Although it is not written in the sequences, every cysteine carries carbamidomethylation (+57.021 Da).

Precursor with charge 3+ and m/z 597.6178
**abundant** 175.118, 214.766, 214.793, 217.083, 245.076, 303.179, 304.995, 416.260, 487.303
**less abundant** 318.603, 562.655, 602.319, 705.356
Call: DETTIVEGAGDTDAIAGR (90%)
Modifications: none | Calculated monoisotopic mass: 1789.8330 Da | Bonds covered: 6 of 17 | Protein: Chaperonin GroEL 2 (groEL2, P9WPE7) | Residues: 326-343 | Neutral mass: 1789.832 Da
Peak annotations:
| m/z | ion |
|---|---|
| 217.083 | a2 |
| 487.303 | y5 |
| 245.076 | b2 |
| 175.118 | y1 |
| 303.179 | y3 |
| 416.260 | y4 |
| 602.319 | y6 |

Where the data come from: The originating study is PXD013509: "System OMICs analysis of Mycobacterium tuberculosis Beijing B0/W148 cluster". The analysed material came from Mycobacterium tuberculosis. Sample conditions: material: cells; medium: Middlebrook 7H9 with OADC; extract: whole-cell lysate, in-gel trypsin digest. Proteolysis was carried out with trypsin. Tandem mass spectra were obtained on Q Exactive.